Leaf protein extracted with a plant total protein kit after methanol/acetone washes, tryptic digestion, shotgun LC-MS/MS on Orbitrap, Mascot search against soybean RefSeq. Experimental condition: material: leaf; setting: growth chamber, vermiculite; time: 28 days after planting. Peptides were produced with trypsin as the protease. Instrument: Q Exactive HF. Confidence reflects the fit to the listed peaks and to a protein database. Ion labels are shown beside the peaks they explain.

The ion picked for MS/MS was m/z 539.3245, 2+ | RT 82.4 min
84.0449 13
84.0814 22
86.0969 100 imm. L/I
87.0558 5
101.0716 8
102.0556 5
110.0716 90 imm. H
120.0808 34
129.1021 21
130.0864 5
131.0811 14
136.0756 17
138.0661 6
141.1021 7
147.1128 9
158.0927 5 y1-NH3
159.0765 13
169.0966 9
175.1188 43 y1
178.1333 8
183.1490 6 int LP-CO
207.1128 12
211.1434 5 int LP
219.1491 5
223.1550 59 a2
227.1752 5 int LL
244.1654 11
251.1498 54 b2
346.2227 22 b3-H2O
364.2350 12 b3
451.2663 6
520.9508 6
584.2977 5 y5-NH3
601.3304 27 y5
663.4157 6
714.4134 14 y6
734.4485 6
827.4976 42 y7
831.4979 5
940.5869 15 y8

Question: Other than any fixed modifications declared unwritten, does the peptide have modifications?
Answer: No, nothing to report.

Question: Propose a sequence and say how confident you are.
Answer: HLLLPITDR (prob. 99%)

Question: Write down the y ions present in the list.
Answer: y1, y5, y6, y7 and y8.

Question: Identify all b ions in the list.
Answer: b2 and b3.

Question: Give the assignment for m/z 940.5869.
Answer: m/z 940.5869 represents y8, namely the last 8 residues (LLLPITDR), charge 1+.

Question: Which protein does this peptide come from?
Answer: UspA domain-containing protein (LOC100785706, I1MN16), residues 86 to 94 (shared; other genes: 2).